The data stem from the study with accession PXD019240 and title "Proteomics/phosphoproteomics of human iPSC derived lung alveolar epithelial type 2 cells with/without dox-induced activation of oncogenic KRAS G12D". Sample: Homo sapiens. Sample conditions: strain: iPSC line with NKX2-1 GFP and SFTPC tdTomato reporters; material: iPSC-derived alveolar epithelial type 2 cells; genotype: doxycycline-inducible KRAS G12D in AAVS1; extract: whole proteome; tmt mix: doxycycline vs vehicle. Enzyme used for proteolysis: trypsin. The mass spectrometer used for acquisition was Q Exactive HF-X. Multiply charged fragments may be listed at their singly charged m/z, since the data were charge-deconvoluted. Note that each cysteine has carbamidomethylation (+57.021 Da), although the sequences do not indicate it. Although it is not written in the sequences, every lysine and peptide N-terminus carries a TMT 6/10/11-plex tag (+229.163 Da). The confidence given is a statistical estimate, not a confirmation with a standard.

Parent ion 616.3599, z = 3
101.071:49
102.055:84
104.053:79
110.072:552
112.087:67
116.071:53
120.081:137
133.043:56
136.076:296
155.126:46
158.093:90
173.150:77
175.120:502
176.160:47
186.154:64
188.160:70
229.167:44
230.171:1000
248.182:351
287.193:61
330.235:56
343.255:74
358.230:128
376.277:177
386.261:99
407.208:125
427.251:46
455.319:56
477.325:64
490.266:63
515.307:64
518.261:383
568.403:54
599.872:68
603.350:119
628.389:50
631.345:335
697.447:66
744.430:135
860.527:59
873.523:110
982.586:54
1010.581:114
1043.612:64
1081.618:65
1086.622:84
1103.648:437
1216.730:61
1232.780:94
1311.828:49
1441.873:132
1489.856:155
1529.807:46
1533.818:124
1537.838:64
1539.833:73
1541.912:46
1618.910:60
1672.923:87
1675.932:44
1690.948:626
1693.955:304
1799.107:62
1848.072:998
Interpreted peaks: 102.055 [Imm-E]; 104.053 [Imm-M]; 112.087 [Imm-R-NH3]; 133.043 [Imm-C(cam)]; 158.093 [y(1)-NH3]; 175.120 [y(1)]; 230.171 [intact tag]; 287.193 [b(1)]; 330.235 [a(2)]; 358.230 [b(2)]; 407.208 [y(3)]; 490.266 [a(3)]; 518.261 [b(3)]; 568.403 [internal-LPK]; 599.872 [b(7)++]; 603.350 [a(4)]; 631.345 [b(4)]; 697.447 [internal-PKIE]; 744.430 [b(5)]; 1086.622 [y(7)-NH3]; 1103.648 [y(7)]; 1216.730 [y(8)]; 1311.828 [b(8)]; 1489.856 [y(10)]; 1541.912 [b(10)]
Suggested sequence: GACLLPKIETMR
Estimated confidence: 0.99
Modified residues: only the fixed ones
Theoretical neutral mass: 1846.0574 Da
Mass error: +0.2 ppm
Matched intensity: 43%
Backbone bonds with an ion: 10 of 11
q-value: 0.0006
From protein: Albumin (ALB, P02769)
Protein positions: 198-209
Species: Bos taurus
Neutral mass: 1846.058 Da
Order not shown by the fragments: P6-K7